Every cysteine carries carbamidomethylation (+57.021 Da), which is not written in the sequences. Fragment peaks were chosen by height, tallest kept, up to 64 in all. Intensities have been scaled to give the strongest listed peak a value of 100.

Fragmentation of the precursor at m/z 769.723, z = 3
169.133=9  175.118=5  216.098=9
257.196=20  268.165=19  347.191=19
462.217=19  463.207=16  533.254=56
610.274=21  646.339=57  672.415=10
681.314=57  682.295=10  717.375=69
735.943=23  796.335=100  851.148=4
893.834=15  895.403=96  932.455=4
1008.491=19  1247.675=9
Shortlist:
  ATLGPLFNQAANTLVDAFCQR 0.65
  ATLGPIFNQAANTLVDAFCQR 0.25
The I/L forms fit the peaks equally well.
Measured neutral mass: 2306.147 Da
Peaks accounted for (top candidate): {"y1": 175.12, "NT internal": 216.10, "b3-H2O": 268.17, "y3": 463.21, "y4": 610.27, "y5": 681.31, "y6": 796.34, "y7": 895.40, "y8": 1008.49}

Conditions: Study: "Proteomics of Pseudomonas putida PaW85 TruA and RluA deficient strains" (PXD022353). The sample derives from Pseudomonas putida KT2440. Sample details: strain: PaW85 (KT2440 isogenic); material: whole cells; genotype: truA deletion; medium: M9 glucose + casamino acids; time: mid-log phase. The proteins underwent trypsin digestion. Note that the instrument was LTQ Orbitrap XL.